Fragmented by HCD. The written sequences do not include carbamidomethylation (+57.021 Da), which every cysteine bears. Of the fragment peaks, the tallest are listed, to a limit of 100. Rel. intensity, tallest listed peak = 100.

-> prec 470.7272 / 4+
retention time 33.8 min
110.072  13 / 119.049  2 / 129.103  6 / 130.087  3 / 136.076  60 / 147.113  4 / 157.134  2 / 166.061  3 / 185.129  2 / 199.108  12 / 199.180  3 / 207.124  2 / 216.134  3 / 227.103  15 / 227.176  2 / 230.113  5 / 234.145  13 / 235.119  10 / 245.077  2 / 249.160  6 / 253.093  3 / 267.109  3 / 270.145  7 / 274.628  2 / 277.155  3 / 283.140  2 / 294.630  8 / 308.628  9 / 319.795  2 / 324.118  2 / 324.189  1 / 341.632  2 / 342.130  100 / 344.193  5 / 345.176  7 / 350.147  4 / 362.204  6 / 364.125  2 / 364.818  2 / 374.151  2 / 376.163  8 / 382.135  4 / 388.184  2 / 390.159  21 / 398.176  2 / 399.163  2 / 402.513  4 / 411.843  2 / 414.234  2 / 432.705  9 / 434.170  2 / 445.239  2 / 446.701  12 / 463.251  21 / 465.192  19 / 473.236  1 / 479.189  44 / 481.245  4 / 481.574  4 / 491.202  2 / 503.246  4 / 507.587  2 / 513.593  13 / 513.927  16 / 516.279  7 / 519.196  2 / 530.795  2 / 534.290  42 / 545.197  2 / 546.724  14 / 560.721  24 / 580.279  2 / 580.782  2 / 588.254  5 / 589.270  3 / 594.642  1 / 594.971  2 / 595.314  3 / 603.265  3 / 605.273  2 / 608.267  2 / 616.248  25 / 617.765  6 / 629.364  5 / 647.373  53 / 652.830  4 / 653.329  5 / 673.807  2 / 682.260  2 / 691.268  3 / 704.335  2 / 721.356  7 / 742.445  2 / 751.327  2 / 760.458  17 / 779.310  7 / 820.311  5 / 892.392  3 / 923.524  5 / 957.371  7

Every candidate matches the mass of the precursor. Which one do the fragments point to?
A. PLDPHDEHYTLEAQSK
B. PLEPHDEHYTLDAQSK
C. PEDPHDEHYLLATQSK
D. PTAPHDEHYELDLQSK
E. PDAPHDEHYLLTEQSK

C, sequence PEDPHDEHYLLATQSK. A count of matched b and y ions gives 5 for A, 3 for B, 26 for C, 5 for D and 4 for E.

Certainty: very high, 99%
Peak identities: 342.130 -> b3, 136.076 -> imm Y, 647.373 -> y6, 479.189 -> b8²⁺, 534.290 -> y5, 616.248 -> internal-PHDEH, 560.721 -> b9²⁺, 463.251 -> y4, 760.458 -> y7, 513.927 -> y13³⁺ 13C, 227.103 -> b2, 513.593 -> y13³⁺, 110.072 -> imm H, 234.145 -> y2, 199.108 -> a2, 235.119 -> internal-PH, 516.279 -> y5-H2O, 345.176 -> y3-NH3, 779.310 -> internal-PHDEHY, 721.356 -> y12²⁺, 957.371 -> b8, 129.103 -> y1-H2O, 249.160 -> internal-YL-CO, 362.204 -> y3, 344.193 -> y3-H2O, 629.364 -> y6-H2O, 820.311 -> b7, 653.329 -> y11²⁺ 13C, 923.524 -> y8, 230.113 -> internal-TQ, 652.830 -> y11²⁺, 350.147 -> internal-DPH, 382.135 -> internal-HDE, 147.113 -> y1, 481.245 -> y12³⁺, 216.134 -> y2-H2O, 253.093 -> internal-HD, 691.268 -> b6, 277.155 -> internal-YL, 267.109 -> internal-EH, 199.180 -> internal-LL-CO, 595.314 -> y10²⁺, 130.087 -> y1-NH3, 411.843 -> b10³⁺, 185.129 -> internal-LA, 374.151 -> b9³⁺, 445.239 -> y4-H2O, 388.184 -> internal-ATQS, 519.196 -> internal-HDEH, 207.124 -> internal-PH-CO, 530.795 -> y9²⁺, 742.445 -> y7-H2O, 545.197 -> internal-DEHY, 157.134 -> internal-LA-CO, 364.125 -> internal-HDE-H2O, 319.795 -> b8³⁺, 245.077 -> internal-ED, 227.176 -> internal-LL, 673.807 -> b11²⁺, 324.118 -> b3-H2O, 414.234 -> internal-LATQ, 324.189 -> y6²⁺